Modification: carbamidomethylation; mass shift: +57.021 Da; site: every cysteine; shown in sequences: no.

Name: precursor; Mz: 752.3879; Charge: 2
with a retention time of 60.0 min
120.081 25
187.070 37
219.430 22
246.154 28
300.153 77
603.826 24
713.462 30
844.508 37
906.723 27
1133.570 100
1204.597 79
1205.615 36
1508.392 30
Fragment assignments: y2 (246.154); y6 (713.462); y7 (844.508); y9 (1133.570); y10 (1204.597); b2 (187.070); b3 (300.153)
Top candidate: DALACEMLQLIAR - secure
Chemical formula: C63H110N18O20S2
Calculated mass: 1502.7585 Da
Precursor mass error: +1.8 ppm
Share of listed intensity explained: 70%
Cleavages seen: 6 of 12
Source protein: Uncharacterized protein (NEZAVI_LOCUS7311, A0A9P0MG90)
Residues: 190-202
Neutral mass: 1502.761 Da

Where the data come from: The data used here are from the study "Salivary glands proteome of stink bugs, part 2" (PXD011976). The sample analysed here came from Nezara viridula. Sample details: material: salivary glands; sex and stage: mature female; extract: soluble protein extract, trypsin digest. Proteins were cut into peptides with trypsin. Tandem mass spectra were obtained on Q Exactive Plus.